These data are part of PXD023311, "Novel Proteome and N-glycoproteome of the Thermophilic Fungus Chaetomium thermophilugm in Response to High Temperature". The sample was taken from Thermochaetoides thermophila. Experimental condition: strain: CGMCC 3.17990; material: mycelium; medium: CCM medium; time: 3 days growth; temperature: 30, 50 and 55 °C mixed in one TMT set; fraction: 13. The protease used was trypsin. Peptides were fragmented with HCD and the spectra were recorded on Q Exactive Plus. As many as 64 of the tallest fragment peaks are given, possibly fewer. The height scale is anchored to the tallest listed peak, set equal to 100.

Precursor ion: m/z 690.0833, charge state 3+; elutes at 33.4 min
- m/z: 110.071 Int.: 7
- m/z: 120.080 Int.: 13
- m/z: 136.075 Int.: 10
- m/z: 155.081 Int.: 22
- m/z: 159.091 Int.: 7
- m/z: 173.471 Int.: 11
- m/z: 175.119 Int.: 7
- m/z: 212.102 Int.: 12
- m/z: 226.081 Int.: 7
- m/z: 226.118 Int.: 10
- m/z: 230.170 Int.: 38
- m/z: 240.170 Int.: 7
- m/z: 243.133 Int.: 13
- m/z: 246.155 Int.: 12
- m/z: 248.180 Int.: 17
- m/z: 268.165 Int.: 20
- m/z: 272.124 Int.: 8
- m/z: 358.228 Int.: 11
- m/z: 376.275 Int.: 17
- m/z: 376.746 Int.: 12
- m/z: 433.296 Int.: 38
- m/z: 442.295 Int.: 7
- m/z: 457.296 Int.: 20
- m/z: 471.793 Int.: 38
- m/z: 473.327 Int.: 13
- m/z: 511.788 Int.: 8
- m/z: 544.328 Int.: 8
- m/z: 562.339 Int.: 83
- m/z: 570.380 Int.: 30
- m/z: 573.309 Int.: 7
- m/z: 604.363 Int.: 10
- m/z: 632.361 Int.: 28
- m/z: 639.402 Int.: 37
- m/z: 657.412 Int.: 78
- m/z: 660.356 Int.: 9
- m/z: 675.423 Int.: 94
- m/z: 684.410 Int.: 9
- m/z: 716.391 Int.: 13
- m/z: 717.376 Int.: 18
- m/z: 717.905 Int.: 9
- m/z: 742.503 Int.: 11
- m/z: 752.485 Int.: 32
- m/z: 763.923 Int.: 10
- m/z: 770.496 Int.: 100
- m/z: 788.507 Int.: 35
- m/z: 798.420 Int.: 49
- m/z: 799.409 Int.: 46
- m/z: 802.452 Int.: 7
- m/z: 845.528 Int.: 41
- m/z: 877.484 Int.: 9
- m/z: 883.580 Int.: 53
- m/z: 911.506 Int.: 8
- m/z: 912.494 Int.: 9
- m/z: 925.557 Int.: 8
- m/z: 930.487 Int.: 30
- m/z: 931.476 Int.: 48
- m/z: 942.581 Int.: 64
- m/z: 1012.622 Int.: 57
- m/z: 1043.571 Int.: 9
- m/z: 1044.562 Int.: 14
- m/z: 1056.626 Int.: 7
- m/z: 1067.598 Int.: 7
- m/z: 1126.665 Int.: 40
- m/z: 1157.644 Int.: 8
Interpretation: (+229.16)-QVLSILENPGLLE(+57.02)K(+229.16), probability 90%
Chemical formula: C88[13C]8H164N20[15N]2O27
Theoretical neutral mass: 2067.2345 Da
Error: -3.1 ppm
Bonds covered: 13 of 13
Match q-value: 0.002
Source protein: Glutamate pyruvate transaminase (CTHT_0044020, G0S8Z8)
Residues: 75-88
Taxon: Chaetomium thermophilum
Observed mass: 2067.228 Da
Order taken from the database: none
Assigned peaks: 155.08 -> internal-PG | 212.10 -> internal-NP | 230.17 -> intact tag | 243.13 -> internal-LE | 268.17 -> internal-PGL | 358.23 -> b1 | 376.28 -> y1 | 457.30 -> b2 | 471.79 -> y6++ | 544.33 -> y2-H2O | 562.34 -> y2 | 570.38 -> b3 | 639.40 -> b4-H2O | 657.41 -> b4 | 675.42 -> y3 | 684.41 -> prec-NH3+++ | 742.50 -> a5 | 752.49 -> b5-H2O | 770.50 -> b5 | 788.51 -> y4 | 845.53 -> y5 | 883.58 -> b6 | 925.56 -> y6-NH3 | 942.58 -> y6 | 1012.62 -> b7 | 1056.63 -> y7 | 1126.67 -> b8